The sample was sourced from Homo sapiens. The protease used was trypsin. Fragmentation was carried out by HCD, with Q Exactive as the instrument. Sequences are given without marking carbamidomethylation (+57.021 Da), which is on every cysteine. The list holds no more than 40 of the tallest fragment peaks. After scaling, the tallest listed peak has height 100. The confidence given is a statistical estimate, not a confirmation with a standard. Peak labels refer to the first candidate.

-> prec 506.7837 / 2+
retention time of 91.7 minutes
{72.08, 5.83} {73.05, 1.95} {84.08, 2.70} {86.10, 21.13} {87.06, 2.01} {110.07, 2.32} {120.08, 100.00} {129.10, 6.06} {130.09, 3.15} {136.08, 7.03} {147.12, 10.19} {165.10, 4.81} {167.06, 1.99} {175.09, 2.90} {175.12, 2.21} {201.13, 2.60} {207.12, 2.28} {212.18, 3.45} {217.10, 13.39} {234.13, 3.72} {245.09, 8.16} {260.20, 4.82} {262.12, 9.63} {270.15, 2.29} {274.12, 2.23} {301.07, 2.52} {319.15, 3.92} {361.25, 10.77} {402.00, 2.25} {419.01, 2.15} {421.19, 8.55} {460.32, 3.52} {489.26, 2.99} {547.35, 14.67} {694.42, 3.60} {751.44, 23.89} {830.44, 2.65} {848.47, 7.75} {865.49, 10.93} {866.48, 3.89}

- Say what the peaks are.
  147.12 y1, 260.20 y2, 361.25 y3, 460.32 y4, 547.35 y5, 694.42 y6, 751.44 y7, 865.49 y8, 262.12 b2, 319.15 b3, 129.10 y1-H2O, 130.09 y1-NH3, 848.47 y8-NH3, 245.09 b2-NH3, 234.13 a2, 201.13 VT internal, 72.08 Imm-V, 84.08 Imm-K-NH3, 86.10 Imm-L/I, 87.06 Imm-N, 120.08 Imm-F

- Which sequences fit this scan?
  FNGFSVTLK [0.99]